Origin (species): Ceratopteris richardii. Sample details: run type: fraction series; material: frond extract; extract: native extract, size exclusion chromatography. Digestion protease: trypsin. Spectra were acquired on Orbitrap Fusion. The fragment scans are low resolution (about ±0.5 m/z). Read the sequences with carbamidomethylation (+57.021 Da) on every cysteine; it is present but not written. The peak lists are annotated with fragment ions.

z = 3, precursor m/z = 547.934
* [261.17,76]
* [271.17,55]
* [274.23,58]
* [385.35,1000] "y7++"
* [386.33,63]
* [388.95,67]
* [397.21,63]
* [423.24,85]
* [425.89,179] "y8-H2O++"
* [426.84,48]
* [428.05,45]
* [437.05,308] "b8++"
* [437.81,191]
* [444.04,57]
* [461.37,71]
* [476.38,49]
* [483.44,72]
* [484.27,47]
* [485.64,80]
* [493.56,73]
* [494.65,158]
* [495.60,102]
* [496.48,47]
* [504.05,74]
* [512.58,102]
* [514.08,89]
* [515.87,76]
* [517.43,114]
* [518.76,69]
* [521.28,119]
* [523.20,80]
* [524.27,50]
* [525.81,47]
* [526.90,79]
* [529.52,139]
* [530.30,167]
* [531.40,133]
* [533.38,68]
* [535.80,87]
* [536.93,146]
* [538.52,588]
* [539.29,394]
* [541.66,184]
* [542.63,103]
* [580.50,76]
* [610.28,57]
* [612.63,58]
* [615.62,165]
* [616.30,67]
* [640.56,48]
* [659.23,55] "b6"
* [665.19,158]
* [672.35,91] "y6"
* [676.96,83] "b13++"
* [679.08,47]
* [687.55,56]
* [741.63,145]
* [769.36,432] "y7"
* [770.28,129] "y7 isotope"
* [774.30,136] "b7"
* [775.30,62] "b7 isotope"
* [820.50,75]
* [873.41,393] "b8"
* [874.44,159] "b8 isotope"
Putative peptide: YHSSAIDVPGPEVDR
Confidence: 99%
Calculated mass: 1640.7794 Da; Matched intensity: 36%; Bonds covered: 5 of 14; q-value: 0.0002; From protein: cyanoalanine nitrilase (KP509_32G027800, A0A8T2QRY2); Protein positions: 104-118; Organism: Ceratopteris richardii; Observed mass: 1640.780 Da; Order not shown by the fragments: Y1-I6, G10-V13, D14-R15